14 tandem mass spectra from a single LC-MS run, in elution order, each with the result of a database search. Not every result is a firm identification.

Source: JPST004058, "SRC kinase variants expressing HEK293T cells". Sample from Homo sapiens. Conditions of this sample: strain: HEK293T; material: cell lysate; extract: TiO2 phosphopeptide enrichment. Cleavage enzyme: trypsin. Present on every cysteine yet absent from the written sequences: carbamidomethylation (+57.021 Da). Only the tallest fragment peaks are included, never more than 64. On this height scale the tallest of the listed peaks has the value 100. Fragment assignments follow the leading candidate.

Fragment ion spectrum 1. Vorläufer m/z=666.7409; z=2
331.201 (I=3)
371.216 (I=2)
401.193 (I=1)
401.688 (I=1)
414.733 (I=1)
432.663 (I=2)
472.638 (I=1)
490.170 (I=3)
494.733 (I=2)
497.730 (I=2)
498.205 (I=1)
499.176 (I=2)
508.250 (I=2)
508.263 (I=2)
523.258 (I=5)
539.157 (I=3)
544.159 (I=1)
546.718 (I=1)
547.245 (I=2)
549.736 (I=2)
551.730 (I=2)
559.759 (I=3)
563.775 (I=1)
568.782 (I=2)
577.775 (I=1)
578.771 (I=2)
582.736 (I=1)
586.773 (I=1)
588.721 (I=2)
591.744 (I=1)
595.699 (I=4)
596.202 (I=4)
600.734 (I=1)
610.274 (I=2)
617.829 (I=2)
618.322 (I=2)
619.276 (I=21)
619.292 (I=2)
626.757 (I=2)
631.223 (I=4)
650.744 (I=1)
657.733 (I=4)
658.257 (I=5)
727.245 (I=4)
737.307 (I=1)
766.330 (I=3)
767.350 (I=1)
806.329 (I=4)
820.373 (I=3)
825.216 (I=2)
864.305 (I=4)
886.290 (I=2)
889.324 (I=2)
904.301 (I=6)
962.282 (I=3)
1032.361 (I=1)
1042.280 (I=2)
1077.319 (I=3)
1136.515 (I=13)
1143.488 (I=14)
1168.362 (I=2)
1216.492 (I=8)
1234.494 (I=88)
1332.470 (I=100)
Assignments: {"331.201": "y(3)", "498.205": "y(4)", "825.216": "y(6)", "962.282": "y(7)", "1077.319": "y(8)", "539.157": "y(8) 2+", "595.699": "y(9) 2+", "631.223": "y(10) 2+", "508.250": "b(5)", "727.245": "y(6)-H3PO4", "864.305": "y(7)-H3PO4", "432.663": "y(7)-H3PO4 2+", "472.638": "y(7)-H2O 2+", "490.170": "y(8)-H3PO4 2+", "546.718": "y(9)-H3PO4 2+", "737.307": "b(7)-H3PO4", "904.301": "b(8)-H3PO4", "1168.362": "b(10)-H2O", "657.733": "precursor-H2O 2+", "1332.470": "precursor", "596.202": "y(9) 2+ M+1"}
Interpretation: AALDHS[Phospho]CS[Phospho]PSK - 0.90
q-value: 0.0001
Species: Homo sapiens
Neutral mass: 1331.467 Da

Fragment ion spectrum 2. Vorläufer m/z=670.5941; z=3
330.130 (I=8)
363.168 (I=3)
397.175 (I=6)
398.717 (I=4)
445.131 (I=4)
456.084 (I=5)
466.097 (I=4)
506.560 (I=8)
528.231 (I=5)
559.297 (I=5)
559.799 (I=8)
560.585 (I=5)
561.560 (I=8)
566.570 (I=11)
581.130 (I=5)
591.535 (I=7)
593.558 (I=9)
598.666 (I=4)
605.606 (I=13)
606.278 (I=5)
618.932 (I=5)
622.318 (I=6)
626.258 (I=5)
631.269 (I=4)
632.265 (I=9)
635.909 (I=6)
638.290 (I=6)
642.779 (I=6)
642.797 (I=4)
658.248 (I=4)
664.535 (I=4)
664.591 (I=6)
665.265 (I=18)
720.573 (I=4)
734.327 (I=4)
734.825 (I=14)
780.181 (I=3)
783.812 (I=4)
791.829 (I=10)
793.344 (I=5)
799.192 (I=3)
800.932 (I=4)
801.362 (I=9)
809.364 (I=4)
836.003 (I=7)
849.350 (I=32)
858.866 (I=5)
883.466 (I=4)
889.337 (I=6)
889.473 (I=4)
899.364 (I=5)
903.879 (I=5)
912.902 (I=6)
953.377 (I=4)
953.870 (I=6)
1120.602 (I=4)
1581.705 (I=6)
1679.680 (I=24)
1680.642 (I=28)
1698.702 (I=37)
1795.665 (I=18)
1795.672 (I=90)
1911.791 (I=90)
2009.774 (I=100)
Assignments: {"398.717": "y(7) 2+", "883.466": "y(8)", "559.297": "y(10) 2+", "642.797": "y(11) 2+", "1680.642": "y(15)", "1795.672": "y(16)", "330.130": "b(3)", "622.318": "y(12)-H3PO4 2+", "734.327": "y(14)-H3PO4 2+", "791.829": "y(15)-H3PO4 2+", "849.350": "y(16)-H3PO4 2+", "889.337": "y(16)-H2O 2+", "598.666": "b(11)-H2O 2+", "664.591": "precursor-H2O 3+", "2009.774": "precursor"}
Interpretation: DVDDGS[Phospho]GS[Phospho]PHSPHQLSSK - 0.90
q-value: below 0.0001
Species: Homo sapiens
Neutral mass: 2008.760 Da

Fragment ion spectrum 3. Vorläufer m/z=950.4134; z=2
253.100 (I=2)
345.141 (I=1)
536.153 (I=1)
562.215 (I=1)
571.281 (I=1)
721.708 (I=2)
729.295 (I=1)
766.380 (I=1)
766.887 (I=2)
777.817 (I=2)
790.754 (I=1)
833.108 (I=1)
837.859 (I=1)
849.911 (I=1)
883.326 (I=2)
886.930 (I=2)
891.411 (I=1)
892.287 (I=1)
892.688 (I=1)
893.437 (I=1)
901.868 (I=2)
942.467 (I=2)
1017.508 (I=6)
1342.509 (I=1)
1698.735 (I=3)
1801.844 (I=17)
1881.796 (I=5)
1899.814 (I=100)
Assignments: {"1017.508": "y(9)", "766.380": "y(14) 2+", "1698.735": "y(15)", "883.326": "b(8)", "571.281": "y(5)-H2O", "1899.814": "precursor", "766.887": "y(14) 2+ M+1"}
Interpretation: NSS[Phospho]PSDSKPPFSQGQEK - 0.50; else another sequence or form - 0.50
Neutral mass: 1898.812 Da

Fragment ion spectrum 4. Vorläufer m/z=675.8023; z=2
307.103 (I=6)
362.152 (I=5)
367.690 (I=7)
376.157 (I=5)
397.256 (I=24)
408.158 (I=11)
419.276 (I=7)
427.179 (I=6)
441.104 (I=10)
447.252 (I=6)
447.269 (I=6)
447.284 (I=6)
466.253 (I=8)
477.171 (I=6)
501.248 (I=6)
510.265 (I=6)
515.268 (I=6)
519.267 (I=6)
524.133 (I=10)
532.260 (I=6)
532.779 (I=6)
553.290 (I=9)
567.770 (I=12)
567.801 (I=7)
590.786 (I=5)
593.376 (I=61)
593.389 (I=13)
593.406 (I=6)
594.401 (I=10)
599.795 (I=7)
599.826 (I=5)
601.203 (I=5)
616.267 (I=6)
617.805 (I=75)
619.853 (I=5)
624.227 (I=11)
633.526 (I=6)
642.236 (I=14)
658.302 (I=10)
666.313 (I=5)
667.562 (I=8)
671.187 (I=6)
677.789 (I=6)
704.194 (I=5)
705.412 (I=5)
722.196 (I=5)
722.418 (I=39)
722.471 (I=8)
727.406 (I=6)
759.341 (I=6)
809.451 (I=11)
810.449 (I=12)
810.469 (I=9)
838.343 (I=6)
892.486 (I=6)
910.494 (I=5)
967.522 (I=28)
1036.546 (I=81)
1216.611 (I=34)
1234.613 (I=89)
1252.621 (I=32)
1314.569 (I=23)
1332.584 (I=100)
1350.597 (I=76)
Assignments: {"397.256": "y(3)", "593.376": "y(5)", "722.418": "y(6)", "809.451": "y(7)", "910.494": "y(8)", "967.522": "y(9)", "567.770": "y(10) 2+", "441.104": "b(4)", "892.486": "y(8)-H2O", "1036.546": "y(10)-H3PO4", "524.133": "b(5)-H2O", "1350.597": "precursor", "447.269": "internal PVHL"}
Interpretation: ESS[Phospho]GTSEPVHLK - 0.55; else ES[Phospho]SGTSEPVHLK - 0.45
Too few site-determining ions to place the modification firmly.
Species: Homo sapiens
Neutral mass: 1349.590 Da

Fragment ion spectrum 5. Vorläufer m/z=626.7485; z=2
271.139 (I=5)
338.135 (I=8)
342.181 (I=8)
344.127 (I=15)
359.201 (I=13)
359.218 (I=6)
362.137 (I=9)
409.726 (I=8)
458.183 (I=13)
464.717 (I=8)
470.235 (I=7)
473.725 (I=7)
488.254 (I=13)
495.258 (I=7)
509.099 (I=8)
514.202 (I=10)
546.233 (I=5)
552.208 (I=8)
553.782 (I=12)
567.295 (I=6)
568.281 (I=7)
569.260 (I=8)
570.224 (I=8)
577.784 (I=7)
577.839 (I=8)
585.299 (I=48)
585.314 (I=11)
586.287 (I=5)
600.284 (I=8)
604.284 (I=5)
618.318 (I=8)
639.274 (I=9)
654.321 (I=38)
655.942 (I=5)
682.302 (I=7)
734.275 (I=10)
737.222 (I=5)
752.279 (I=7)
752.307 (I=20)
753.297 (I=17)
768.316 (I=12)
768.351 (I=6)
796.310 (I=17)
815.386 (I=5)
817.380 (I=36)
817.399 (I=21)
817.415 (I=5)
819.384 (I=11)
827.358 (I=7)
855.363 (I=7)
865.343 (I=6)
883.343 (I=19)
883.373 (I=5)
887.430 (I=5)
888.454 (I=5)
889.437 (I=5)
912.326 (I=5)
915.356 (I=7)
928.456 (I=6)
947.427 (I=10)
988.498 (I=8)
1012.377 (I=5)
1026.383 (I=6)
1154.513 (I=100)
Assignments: {"359.201": "y(3)", "488.254": "y(4)", "585.299": "y(5)", "752.307": "y(6)", "915.356": "y(7)", "458.183": "y(7) 2+", "338.135": "b(3)", "342.181": "y(3)-NH3", "470.235": "y(4)-H2O", "567.295": "y(5)-H2O", "568.281": "y(5)-NH3", "654.321": "y(6)-H3PO4", "734.275": "y(6)-H2O", "817.380": "y(7)-H3PO4", "1026.383": "y(8)-H2O", "473.725": "y(8)-H3PO4 2+", "514.202": "y(8)-NH3 2+", "570.224": "b(5)-H3PO4", "796.310": "b(7)-H3PO4", "883.343": "b(8)-H3PO4"}
Interpretation: [Gln->pyro-Glu]-QPEYS[Phospho]PESPR - 0.99
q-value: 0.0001
Species: Homo sapiens
Neutral mass: 1251.482 Da

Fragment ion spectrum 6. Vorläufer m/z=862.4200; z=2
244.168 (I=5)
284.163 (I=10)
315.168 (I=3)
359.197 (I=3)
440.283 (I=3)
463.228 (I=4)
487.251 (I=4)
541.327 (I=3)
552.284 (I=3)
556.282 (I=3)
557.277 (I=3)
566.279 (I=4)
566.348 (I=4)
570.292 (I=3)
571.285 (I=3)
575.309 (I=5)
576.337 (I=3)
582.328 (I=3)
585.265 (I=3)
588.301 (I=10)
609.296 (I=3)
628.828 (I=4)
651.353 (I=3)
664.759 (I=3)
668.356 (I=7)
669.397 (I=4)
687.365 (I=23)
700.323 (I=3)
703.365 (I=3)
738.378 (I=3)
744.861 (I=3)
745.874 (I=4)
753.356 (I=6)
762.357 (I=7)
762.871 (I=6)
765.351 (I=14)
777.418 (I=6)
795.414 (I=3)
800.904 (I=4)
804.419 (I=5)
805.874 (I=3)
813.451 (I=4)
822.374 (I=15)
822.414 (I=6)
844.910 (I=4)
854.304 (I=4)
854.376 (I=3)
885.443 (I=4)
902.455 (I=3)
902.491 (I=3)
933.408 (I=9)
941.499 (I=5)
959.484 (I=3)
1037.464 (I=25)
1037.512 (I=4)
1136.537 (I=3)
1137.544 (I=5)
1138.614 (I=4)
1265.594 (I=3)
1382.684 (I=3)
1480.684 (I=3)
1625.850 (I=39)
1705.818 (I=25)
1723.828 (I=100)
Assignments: {"244.168": "y(2)", "440.283": "y(4)", "765.351": "y(7)", "822.374": "y(8)", "1037.464": "y(10)", "1136.537": "y(11)", "762.357": "y(15) 2+", "805.874": "y(16) 2+", "588.301": "b(6)", "687.365": "b(7)", "902.455": "b(9)", "959.484": "b(10)", "1480.684": "b(15)", "933.408": "y(9)-NH3", "753.356": "y(15)-H2O 2+", "284.163": "b(3)-H2O", "570.292": "b(6)-H2O", "885.443": "b(9)-NH3", "1382.684": "b(15)-H3PO4", "1723.828": "precursor", "315.168": "internal SQV"}
Interpretation: ISTASQVSQGTGS[Phospho]PVPK - 0.90; else ISTASQVSQGT[Phospho]GSPVPK - 0.10
Too few site-determining ions to place the modification firmly.
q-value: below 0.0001
Species: Homo sapiens
Neutral mass: 1722.825 Da

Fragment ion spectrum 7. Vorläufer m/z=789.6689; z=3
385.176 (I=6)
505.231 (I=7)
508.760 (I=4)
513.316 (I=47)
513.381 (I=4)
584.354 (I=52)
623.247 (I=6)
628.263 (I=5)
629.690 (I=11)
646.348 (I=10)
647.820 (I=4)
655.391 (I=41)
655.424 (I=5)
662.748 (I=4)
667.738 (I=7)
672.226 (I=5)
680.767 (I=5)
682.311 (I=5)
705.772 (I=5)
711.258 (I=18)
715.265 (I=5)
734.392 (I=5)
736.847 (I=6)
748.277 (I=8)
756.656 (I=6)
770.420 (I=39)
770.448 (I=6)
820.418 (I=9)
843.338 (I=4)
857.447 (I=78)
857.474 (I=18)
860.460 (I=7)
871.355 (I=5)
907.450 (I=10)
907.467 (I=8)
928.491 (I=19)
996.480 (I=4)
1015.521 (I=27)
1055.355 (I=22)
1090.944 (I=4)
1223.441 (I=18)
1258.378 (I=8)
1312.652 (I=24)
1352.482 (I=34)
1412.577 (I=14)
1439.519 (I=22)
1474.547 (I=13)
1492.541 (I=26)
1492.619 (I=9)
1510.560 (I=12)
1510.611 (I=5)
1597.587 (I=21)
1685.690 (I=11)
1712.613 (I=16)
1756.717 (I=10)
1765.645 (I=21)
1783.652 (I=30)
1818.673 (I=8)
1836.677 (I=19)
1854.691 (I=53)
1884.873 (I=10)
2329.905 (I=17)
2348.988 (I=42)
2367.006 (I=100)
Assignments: {"513.316": "y(4)", "584.354": "y(5)", "655.391": "y(6)", "770.420": "y(7)", "857.447": "y(8)", "928.491": "y(9)", "1015.521": "y(10)", "1312.652": "y(13)", "736.847": "y(14) 2+", "1884.873": "y(18)", "1090.944": "y(20) 2+", "1055.355": "b(9)", "1223.441": "b(11)", "1352.482": "b(12)", "1439.519": "b(13)", "1510.560": "b(14)", "1597.587": "b(15)", "1712.613": "b(16)", "1783.652": "b(17)", "1854.691": "b(18)", "647.820": "y(13)-H2O 2+", "385.176": "b(4)-H3PO4", "667.738": "b(12)-H2O 2+", "711.258": "b(13)-H2O 2+", "1412.577": "b(14)-H3PO4", "1492.541": "b(14)-H2O", "1685.690": "b(17)-H3PO4", "1765.645": "b(17)-H2O", "843.338": "b(17)-H3PO4 2+", "1756.717": "b(18)-H3PO4", "1836.677": "b(18)-H2O", "2367.006": "precursor"}
Interpretation: SVS[Phospho]ESHTSCPAESASDAAPLQR - 0.30; else SVSES[Phospho]HTSCPAESASDAAPLQR - 0.25; else S[Phospho]VSESHTSCPAESASDAAPLQR - 0.20; else SVSESHT[Phospho]SCPAESASDAAPLQR - 0.15
Too few site-determining ions to place the modification firmly.
Species: Homo sapiens
Neutral mass: 2365.985 Da

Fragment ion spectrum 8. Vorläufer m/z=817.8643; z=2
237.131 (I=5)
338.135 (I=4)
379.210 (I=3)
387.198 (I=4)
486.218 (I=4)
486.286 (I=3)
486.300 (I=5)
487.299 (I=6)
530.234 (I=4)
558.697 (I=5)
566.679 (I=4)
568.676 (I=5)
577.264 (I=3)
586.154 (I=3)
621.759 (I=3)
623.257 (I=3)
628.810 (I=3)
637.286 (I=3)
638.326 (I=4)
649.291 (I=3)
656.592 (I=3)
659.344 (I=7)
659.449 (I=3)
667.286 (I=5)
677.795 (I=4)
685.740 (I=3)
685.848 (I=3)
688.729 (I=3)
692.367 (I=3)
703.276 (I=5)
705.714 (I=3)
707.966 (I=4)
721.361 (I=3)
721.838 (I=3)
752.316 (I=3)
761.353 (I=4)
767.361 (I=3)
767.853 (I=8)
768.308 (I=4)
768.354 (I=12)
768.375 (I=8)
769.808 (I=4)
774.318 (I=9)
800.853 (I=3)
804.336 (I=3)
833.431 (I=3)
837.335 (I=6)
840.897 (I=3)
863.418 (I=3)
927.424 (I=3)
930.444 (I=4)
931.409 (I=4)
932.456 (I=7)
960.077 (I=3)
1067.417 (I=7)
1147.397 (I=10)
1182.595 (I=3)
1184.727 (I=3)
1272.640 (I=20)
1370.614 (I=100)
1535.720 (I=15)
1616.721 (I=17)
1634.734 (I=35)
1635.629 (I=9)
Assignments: {"703.276": "y(6)", "774.318": "y(7)", "637.286": "y(12) 2+", "1370.614": "y(13)", "577.264": "b(5)", "932.456": "b(9)", "1272.640": "y(13)-H3PO4", "1634.734": "precursor"}
Interpretation: YTPSQQGVAFNS[Phospho]GAK - 0.90
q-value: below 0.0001
Species: Homo sapiens
Neutral mass: 1633.714 Da

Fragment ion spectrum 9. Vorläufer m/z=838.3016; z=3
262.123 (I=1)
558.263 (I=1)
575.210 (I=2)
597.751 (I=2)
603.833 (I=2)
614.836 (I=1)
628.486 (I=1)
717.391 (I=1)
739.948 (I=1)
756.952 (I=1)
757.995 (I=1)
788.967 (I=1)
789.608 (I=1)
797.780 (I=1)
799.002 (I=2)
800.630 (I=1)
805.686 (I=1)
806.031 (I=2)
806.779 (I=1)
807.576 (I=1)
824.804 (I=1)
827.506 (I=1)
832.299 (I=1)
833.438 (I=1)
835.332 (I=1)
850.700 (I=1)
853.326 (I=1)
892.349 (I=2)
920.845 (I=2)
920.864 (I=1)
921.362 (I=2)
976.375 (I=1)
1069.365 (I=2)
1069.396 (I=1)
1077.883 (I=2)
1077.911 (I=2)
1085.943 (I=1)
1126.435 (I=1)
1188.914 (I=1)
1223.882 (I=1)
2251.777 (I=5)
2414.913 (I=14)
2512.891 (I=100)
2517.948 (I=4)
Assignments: {"597.751": "y(8) 2+", "892.349": "y(13) 2+", "920.864": "y(14) 2+", "2251.777": "y(17)", "262.123": "b(2)", "976.375": "y(15)-H2O 2+", "575.210": "b(5)-H3PO4", "832.299": "precursor-H2O 3+", "2512.891": "precursor", "921.362": "y(14) 2+ M+1"}
Interpretation: FNDS[Phospho]EGDDTEETEDY[Phospho]RQFR - 0.45; else FNDS[Phospho]EGDDTEET[Phospho]EDYRQFR - 0.15; else another sequence or form - 0.40
Too few site-determining ions to place the modification firmly.
Neutral mass: 2511.883 Da

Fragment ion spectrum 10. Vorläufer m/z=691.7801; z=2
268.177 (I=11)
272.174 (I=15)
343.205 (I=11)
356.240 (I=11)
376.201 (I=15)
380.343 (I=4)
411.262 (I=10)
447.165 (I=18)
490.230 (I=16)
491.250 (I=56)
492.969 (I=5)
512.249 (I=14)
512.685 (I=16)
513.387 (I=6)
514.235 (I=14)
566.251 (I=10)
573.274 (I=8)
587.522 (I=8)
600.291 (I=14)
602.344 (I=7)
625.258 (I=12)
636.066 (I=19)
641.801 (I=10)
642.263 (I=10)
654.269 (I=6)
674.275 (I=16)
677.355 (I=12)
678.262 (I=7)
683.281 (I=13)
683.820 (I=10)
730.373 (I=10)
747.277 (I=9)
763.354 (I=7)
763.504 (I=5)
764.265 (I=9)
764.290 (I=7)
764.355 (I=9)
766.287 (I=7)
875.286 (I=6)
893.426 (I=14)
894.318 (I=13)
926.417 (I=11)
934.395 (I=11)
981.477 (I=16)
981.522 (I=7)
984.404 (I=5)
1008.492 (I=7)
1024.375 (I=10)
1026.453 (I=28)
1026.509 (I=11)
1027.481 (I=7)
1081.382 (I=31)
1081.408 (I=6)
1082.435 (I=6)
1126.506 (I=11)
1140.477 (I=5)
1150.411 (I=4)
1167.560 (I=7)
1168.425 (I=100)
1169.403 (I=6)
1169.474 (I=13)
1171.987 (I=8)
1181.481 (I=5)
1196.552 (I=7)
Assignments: {"764.290": "y(5)", "447.165": "y(6) 2+", "1024.375": "y(7)", "512.685": "y(7) 2+", "1081.382": "y(8)", "1168.425": "y(9)", "490.230": "b(5)", "1150.411": "y(9)-H2O"}
Interpretation: TLSGMESY[Phospho]CVR - 0.90; else TLSGMES[Phospho]YCVR - 0.10
Too few site-determining ions to place the modification firmly.
Species: Homo sapiens
Neutral mass: 1381.546 Da

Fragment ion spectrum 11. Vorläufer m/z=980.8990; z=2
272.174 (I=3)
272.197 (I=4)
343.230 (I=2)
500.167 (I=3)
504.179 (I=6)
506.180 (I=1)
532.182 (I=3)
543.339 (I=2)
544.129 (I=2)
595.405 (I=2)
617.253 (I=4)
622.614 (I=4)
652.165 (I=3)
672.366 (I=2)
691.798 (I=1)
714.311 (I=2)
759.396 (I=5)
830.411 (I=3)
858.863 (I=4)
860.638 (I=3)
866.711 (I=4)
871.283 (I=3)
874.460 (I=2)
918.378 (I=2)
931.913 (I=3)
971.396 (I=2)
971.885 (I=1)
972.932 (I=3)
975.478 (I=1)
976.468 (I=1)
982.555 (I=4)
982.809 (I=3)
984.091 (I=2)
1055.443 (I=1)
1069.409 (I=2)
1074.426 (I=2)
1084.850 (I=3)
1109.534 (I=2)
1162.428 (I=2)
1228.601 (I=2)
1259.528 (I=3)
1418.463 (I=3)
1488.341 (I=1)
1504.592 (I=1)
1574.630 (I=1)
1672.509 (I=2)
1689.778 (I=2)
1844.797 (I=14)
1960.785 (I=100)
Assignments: {"272.174": "y(2)", "672.366": "y(6)", "759.396": "y(7)", "975.478": "y(9)", "504.179": "b(4)", "617.253": "b(5)", "871.283": "b(7)", "1418.463": "b(12)", "931.913": "precursor-H3PO4 2+", "971.885": "precursor-H2O 2+", "1960.785": "precursor"}
Interpretation: MNEEISS[Phospho]DSESESLAPR - 0.45; else MNEEIS[Phospho]SDSESESLAPR - 0.30; else MNEEISSDS[Phospho]ESESLAPR - 0.15
Too few site-determining ions to place the modification firmly.
Species: Homo sapiens
Neutral mass: 1959.783 Da

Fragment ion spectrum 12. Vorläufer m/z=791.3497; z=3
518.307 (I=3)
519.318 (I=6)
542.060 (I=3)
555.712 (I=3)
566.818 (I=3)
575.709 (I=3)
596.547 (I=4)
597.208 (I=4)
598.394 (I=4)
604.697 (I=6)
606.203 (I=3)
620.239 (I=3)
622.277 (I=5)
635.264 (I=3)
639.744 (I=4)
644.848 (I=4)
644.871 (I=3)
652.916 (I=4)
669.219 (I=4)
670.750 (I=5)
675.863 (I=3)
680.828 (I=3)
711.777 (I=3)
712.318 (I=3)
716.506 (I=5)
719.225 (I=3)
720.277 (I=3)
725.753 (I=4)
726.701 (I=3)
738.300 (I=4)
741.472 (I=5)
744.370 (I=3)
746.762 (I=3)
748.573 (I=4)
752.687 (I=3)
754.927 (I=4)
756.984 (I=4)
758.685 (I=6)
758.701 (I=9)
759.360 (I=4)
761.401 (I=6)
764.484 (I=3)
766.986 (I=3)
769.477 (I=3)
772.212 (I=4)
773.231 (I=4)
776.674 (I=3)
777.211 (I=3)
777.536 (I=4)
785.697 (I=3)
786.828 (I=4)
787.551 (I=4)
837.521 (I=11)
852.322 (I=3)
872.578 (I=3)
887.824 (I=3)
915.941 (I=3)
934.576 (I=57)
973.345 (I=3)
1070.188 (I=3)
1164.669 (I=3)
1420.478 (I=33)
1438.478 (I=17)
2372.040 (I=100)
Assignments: {"598.394": "y(5)", "837.521": "y(8)", "934.576": "y(9)", "518.307": "y(10) 2+", "1164.669": "y(11)", "604.697": "b(9) 2+", "669.219": "b(10) 2+", "1438.478": "b(11)", "852.322": "b(14) 2+", "887.824": "b(15) 2+", "555.712": "b(9)-H3PO4 2+", "620.239": "b(10)-H3PO4 2+", "1420.478": "b(11)-H2O", "670.750": "b(11)-H3PO4 2+", "758.701": "precursor-H3PO4 3+", "2372.040": "precursor"}
Interpretation: KRES[Phospho]ESES[Phospho]DETPPAAPQLIK - 0.30; else KRESES[Phospho]ES[Phospho]DETPPAAPQLIK - 0.30; else KRES[Phospho]ES[Phospho]ESDETPPAAPQLIK - 0.25
Too few site-determining ions to place the modification firmly.
Species: Homo sapiens
Neutral mass: 2371.027 Da

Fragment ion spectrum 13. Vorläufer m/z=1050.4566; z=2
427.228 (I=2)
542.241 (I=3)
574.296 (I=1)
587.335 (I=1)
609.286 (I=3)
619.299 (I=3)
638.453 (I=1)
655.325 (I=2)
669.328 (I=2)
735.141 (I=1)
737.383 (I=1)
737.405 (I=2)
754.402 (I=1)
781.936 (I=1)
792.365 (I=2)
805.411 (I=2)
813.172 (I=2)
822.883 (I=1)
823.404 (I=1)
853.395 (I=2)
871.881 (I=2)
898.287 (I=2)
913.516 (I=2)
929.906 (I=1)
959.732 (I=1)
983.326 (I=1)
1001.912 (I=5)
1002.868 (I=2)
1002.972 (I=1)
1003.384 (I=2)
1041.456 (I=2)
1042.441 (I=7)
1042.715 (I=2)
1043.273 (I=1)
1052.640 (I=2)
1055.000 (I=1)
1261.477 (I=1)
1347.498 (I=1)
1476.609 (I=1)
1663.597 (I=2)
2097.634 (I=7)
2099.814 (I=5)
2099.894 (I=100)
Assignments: {"792.365": "y(7)", "871.881": "y(16) 2+", "542.241": "b(5)", "655.325": "b(6)", "754.402": "b(7)", "822.883": "y(16)-H3PO4 2+", "823.404": "b(8)-H2O", "1041.456": "precursor-H2O 2+", "2099.894": "precursor"}
Interpretation: ELDPSLVSANDS[Phospho]PSGM[Oxidation]QTR - 0.75; else ELDPSLVS[Phospho]ANDSPSGM[Oxidation]QTR - 0.15
Too few site-determining ions to place the modification firmly.
Species: Homo sapiens
Neutral mass: 2098.899 Da

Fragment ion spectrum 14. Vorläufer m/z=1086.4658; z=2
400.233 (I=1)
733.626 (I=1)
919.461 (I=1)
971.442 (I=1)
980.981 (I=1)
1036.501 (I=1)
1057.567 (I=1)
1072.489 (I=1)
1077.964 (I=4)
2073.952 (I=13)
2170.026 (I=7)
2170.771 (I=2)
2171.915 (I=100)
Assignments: {"400.233": "y(3)", "971.442": "y(8)", "919.461": "b(9)", "1077.964": "precursor-NH3 2+", "2171.915": "precursor"}
Interpretation: GGLNTPLHES[Phospho]DFSGVT[Phospho]PQR - 0.40; else GGLNTPLHES[Phospho]DFS[Phospho]GVTPQR - 0.15; else another sequence or form - 0.45
Too few site-determining ions to place the modification firmly.
Neutral mass: 2170.917 Da